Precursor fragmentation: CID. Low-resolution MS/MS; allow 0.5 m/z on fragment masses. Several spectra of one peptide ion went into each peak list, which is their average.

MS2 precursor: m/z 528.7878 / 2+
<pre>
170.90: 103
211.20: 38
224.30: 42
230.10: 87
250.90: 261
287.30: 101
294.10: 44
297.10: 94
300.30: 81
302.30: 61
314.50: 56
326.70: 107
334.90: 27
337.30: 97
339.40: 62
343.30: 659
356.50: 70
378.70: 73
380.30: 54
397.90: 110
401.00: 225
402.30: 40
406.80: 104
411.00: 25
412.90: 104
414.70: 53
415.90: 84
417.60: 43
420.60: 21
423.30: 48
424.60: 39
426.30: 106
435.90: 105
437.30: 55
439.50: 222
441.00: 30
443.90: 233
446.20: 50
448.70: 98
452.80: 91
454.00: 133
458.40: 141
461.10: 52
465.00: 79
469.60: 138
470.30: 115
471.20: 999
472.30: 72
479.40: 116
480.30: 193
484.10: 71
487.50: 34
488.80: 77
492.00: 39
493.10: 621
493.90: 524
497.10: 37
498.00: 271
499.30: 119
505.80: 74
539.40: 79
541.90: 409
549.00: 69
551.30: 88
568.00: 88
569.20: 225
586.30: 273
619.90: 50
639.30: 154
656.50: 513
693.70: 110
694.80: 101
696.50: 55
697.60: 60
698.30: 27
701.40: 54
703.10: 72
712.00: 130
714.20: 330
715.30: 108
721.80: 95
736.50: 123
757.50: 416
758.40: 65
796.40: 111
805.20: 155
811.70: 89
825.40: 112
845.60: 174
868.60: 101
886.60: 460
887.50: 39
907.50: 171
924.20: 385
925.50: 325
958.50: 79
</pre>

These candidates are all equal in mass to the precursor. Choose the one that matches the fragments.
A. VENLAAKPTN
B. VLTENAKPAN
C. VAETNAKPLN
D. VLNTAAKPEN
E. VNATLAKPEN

C. Matching b and y ions: 5 for A, 5 for B, 15 for C, 6 for D and 6 for E.

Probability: 99%
Peaks accounted for:
y(4)	471.20
y(3)	343.30
y(6)	656.50
y(8)	886.60
y(7)	757.50
b(7)	714.20
b(6)	586.30
y(8)++	443.90
b(4)	401.00
b(6)-NH3	569.20
b(9)-NH3	907.50
y(6)-NH3	639.30
y(9)++	479.40
b(7) M+1	715.30
b(2)	170.90
b(3)	300.30
y(4) M+1	472.30
y(7) M+1	758.40
y(8) M+1	887.50
b(5)-H2O	497.10